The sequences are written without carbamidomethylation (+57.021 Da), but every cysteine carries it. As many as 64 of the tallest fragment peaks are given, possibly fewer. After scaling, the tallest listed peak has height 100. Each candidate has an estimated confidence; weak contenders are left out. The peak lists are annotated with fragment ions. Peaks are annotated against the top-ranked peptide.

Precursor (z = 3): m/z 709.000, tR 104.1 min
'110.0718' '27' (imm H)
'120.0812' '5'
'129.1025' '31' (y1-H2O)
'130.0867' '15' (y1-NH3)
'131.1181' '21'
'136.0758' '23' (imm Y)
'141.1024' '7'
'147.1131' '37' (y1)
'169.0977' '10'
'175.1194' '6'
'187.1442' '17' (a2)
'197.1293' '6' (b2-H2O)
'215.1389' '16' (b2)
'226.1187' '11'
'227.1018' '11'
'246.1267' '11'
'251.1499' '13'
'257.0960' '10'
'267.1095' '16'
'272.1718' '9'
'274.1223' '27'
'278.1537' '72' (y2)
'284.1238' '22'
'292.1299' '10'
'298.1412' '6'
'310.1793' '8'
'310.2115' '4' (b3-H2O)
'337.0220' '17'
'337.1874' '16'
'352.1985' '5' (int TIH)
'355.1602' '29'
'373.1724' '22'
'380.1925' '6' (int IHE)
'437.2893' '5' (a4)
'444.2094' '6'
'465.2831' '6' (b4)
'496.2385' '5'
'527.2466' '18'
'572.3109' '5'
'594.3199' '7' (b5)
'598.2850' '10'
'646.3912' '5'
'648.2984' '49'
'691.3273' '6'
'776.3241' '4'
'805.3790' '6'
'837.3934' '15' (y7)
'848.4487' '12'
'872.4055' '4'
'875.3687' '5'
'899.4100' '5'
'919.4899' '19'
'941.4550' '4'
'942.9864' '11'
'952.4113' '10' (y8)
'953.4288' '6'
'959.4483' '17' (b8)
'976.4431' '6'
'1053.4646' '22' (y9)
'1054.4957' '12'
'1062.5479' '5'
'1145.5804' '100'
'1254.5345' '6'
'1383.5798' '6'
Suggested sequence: ITIHEYDSITDSSRNDMK (99%)
PTMs: none
Calculated monoisotopic mass: 2123.9793 Da
Intensity explained: 36%
Backbone bonds with an ion: 9 of 17
Protein match: Inositol 1,4,5-trisphosphate-gated calcium channel ITPR2 (ITPR2, Q14571)
Protein positions: 811-828
Precursor neutral mass: 2123.978 Da
Residues the ladder does not order: I1-T2, I3-H4, Y6-S8, S12-D16

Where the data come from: The material is from Homo sapiens. Conditions of this sample: strain: HEK293T; material: cells; method: Q Exactive, data-dependent MS/MS. The digestion used trypsin. Fragmentation mode: HCD.